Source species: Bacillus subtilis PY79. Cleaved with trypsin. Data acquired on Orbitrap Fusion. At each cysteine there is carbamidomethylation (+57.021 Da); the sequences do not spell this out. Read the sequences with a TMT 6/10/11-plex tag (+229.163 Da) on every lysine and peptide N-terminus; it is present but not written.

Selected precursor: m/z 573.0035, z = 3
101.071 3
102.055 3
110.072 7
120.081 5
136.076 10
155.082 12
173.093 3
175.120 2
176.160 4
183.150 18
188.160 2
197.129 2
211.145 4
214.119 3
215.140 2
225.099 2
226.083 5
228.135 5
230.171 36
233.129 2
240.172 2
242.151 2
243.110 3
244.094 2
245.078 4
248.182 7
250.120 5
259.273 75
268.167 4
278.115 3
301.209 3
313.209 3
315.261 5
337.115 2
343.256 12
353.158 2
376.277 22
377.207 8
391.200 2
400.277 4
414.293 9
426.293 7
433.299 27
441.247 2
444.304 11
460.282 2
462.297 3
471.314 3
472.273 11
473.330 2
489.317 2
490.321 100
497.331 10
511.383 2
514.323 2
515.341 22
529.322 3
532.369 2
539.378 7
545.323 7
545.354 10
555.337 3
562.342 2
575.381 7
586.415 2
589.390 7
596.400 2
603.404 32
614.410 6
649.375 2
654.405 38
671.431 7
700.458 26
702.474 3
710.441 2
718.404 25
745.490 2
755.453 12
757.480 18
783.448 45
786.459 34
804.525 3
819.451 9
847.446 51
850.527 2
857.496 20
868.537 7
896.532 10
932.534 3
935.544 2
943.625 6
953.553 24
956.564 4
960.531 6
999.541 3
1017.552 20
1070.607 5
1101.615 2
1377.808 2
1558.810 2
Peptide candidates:
#1 M[+15.9949]LIDEIGPLGGK (confidence 0.99)
Modifications: oxidation on M1
Molecular formula: C71[13C]8H135N15[15N]2O22S
Error: -0.6 ppm
Backbone bonds with an ion: 9 of 11
Protein: Argininosuccinate lyase (argH, O34858)
Position in protein: 91-102
Order not fixed by the main ion series: L2-D4
Fragment matches:
376.28: y1
433.30: y2
490.32: y3
603.40: y4
700.46: y5
757.48: y6
377.21: b1
718.40: b4
847.45: b5
960.53: b6
1017.55: b7
426.29: b2-CH4SO
539.38: b3-CH4SO
654.41: b4-CH4SO
783.45: b5-CH4SO
896.53: b6-CH4SO
953.55: b7-CH4SO
999.54: b7-H2O
462.30: a2
575.38: a3
819.45: a5
932.53: a6
228.14: int(LGG)
268.17: int(IGP)
102.06: Imm-E
230.17: whole tag